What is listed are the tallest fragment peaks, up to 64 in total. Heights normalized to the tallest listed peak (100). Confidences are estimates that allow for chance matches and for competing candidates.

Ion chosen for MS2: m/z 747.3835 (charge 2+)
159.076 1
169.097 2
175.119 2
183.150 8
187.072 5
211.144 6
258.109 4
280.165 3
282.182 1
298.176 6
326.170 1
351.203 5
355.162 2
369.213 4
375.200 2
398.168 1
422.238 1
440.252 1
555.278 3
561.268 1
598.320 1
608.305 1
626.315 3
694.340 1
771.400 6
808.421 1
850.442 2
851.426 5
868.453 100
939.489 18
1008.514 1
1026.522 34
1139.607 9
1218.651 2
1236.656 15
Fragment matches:
* 175.119 = y1 +R
* 375.200 = y3 +AE
* 561.268 = y5 +GE
* 771.400 = y7 +PL
* 868.453 = y8 +P
* 939.489 = y9 +A
* 1026.522 = y10 +S
* 1139.607 = y11 +L
* 1236.656 = y12 +P
* 187.072 = b2 +GE
* 258.109 = b3 +A
* 355.162 = b4 +P
* 555.278 = b6 +LS
* 626.315 = b7 +A
* 850.442 = y8-H2O
* 851.426 = y8-NH3
* 1008.514 = y10-H2O
* 1218.651 = y12-H2O
* 608.305 = b7-H2O
* 159.076 = a2
* 598.320 = a7
* 169.097 = int AP
* 183.150 = int PL-CO
* 211.144 = int PL
* 280.165 = int PLS-H2O
* 282.182 = int APL
* 298.176 = int PLS
* 369.213 = int APLS
Ranked matches:
  GEAPLSAPPLGEAER, almost certain, 99%
Modified residues: none
Explained intensity: 95%
Backbone bonds with an ion: 10 of 14
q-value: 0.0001
Protein match: Oxidation resistance protein 1 (LOC113507684, A0A7E5X1X4)
Stretches of unproven order: G1-E2, P9-L10, G11-E12, A13-E14

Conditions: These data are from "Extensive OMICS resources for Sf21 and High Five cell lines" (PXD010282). The study's record names Spodoptera frugiperda and Trichoplusia ni. Sample conditions: strain: High Five; material: cells; extract: tryptic peptides, high pH reversed-phase prefractionated; method: MaxQuant Andromeda peak list, HCD FTMS. Enzymatic digestion was performed using trypsin. Fragment m/z values are singly charged equivalents where a charge could be assigned, and as recorded otherwise.